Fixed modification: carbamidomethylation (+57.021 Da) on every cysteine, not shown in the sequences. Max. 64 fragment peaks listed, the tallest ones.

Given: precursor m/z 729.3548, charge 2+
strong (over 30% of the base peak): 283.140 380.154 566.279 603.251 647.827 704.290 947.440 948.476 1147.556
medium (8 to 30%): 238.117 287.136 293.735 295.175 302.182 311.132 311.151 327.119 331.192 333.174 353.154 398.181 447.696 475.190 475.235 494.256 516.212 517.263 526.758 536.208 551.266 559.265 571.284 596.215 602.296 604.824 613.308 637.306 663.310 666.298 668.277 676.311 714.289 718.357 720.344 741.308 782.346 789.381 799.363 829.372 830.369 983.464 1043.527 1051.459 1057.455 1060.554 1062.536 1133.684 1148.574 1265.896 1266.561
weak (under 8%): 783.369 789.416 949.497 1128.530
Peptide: YFSITQSHYSPK (0.99)
Mods: none
Bond coverage: 7 of 11
Source protein: Anthrax toxin receptor-like (Antxrl, Q8BVM2)
Species: Mus musculus
Precursor neutral mass: 1456.695 Da
Order not fixed by the main ion series: T5-Q6, S7-H8, S10-K12
Peak assignments:
y3: 331.192
y4: 494.256
y6: 718.357
y8: 947.440
y9: 1060.554
y10: 1147.556
y11 2+: 647.827
b2: 311.132
y5-H2O: 613.308
y7-NH3: 829.372
y9-NH3: 1043.527
b3-H2O: 380.154
a2: 283.140
p-H2O 2+: 720.344
internal QSH: 353.154
internal SHYS: 475.190
internal QSHY: 516.212

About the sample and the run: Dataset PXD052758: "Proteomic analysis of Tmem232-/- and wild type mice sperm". Organism of origin: Mus musculus. Recorded for this sample: material: sperm from caudal epididymis; time: 8 weeks old; multiplexed genotypes: Tmem232 knockout and wild type. The sample was digested using trypsin. The instrument used was timsTOF Pro. Note that fragments of known charge are reported as if singly charged.